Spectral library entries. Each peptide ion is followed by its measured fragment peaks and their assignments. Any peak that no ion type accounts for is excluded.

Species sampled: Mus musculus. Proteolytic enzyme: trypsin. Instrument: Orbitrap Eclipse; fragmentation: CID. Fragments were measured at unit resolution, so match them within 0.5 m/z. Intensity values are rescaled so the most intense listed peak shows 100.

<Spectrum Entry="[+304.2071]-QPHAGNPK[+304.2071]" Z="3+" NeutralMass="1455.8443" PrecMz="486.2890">
<m_z>274.70 334.23 369.79 398.40 433.24 434.15 451.31 452.31 455.48 480.58 512.72 548.54 662.42 663.36 667.38 668.35 719.39 720.34 790.45 791.60 909.56</m_z>
<i>7 36 24 22 18 1 11 3 100 20 6 70 6 1 14 4 20 4 16 3 3</i>
<label>"y2^2" "b3^2" "b4^2" "b5^2" "b1" "b1 iso1" "y1" "y1 iso1" "b6^2" "parent-18^3" "y7^2" "y2" "y3" "y3 iso1" "b3" "b3 iso1" "y4" "y4 iso1" "y5" "y5 iso1" "b6"</label>
</Spectrum>
Assignment confidence: 99%

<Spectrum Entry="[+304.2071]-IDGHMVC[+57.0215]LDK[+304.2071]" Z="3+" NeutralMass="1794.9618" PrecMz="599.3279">
<m_z>364.23 429.81 451.50 479.33 533.46 559.26 566.52 590.35 615.86 632.33 673.51 679.56 727.44 839.49 840.47 858.61 938.57 957.58 1069.63</m_z>
<i>66 82 60 91 28 59 65 19 14 22 51 46 26 100 9 8 28 7 6</i>
<label>"b4^2" "b5^2" "y1" "b6^2" "b2" "b7^2" "y2" "b3" "b8^2" "y8^2" "b9^2" "y3" "b4" "y4" "y4 iso1" "b5" "y5" "b6" "y6"</label>
</Spectrum>
Assignment confidence: 99%

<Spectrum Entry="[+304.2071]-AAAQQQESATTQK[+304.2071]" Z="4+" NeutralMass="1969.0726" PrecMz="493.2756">
<m_z>340.82 376.30 447.31 448.45 451.59 470.46 507.51 516.59 518.54 534.89 579.47 580.36 586.51 599.07 646.26 662.98 687.55 774.45</m_z>
<i>18 4 32 3 100 18 11 36 37 26 26 3 14 32 34 38 36 5</i>
<label>"y3^2" "b1" "b2" "b2 iso1" "y1" "y6^2" "b7-18^2" "b7^2" "b3" "y7^2" "y2" "y2 iso1" "b9-18^2" "y8^2" "b10^2 or b4" "y9^2" "b11-18^2" "b5"</label>
</Spectrum>
Assignment confidence: 99%

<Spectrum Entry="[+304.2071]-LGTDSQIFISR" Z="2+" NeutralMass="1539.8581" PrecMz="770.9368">
<m_z>418.41 419.57 475.30 505.24 522.33 576.36 691.45 761.85 850.52 851.64 888.47 906.46 965.46 1019.56 1066.45 1105.64 1123.50 1124.48 1166.60 1279.57</m_z>
<i>24 2 4 4 6 6 65 41 100 14 5 16 9 24 7 5 70 8 13 6</i>
<label>"b1" "b1 iso1" "b2" "y4-17" "y4" "b3" "b4" "parent-18^2" "y7" "y7 iso1" "b6-18" "b6" "y8" "b7" "y9" "y10-18" "y10" "y10 iso1" "b8" "b9"</label>
</Spectrum>
Assignment confidence: 99%